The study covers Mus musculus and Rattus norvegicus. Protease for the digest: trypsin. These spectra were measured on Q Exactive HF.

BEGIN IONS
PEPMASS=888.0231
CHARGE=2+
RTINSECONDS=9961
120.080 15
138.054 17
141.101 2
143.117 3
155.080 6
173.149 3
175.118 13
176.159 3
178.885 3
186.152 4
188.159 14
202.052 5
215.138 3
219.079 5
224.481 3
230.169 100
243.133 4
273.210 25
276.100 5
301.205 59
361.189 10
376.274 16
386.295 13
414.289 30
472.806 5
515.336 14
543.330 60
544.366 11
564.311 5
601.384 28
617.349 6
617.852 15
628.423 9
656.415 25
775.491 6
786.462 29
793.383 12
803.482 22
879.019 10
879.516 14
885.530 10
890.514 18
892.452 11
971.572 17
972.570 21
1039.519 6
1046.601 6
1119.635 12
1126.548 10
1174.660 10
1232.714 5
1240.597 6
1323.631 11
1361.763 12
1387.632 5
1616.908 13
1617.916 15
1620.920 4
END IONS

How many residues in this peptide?
13 residues.

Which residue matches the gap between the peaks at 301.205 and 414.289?
The interval measures 113.084 and matches leucine or isoleucine (L/I), residue mass 113.084.

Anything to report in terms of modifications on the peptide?
Yes: a TMT 6/10/11-plex tag on the N-terminus and a TMT 6/10/11-plex tag on K13.

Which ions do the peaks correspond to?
{"376.27": "y1+ +K[TMT6plex]", "544.37": "y3+ +PA", "601.38": "y4+ +G", "786.46": "y6+ +GQ", "885.53": "y7+ +V", "972.57": "y8+ +S", "1119.64": "y9+ +F", "1232.71": "y10+ +L", "1361.76": "y11+ +E", "301.21": "b1+ +[TMT6plex]-A", "414.29": "b2+ +I", "543.33": "b3+ +E", "656.42": "b4+ +L", "803.48": "b5+ +F", "890.51": "b6+ +S", "1046.60": "b8+ +VG", "1174.66": "b9+ +Q", "971.57": "b7-H2O+", "273.21": "a1+", "386.30": "a2+", "515.34": "a3+", "628.42": "a4+", "775.49": "a5+", "879.02": "precursor-H2O++", "879.52": "precursor-NH3++", "155.08": "internal-GP", "215.14": "internal-IE-CO", "243.13": "internal-IE", "120.08": "imm(F)", "230.17": "cleaved tag"}

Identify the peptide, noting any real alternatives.
[TMT6plex]-AIELFSVGQGPAK[TMT6plex]
Probability: 99%

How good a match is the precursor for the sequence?
The error is -4.4 ppm, given a calculated m/z of 888.0270.

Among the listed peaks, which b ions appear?
b1, b2, b3, b4, b5, b6, b8 and b9.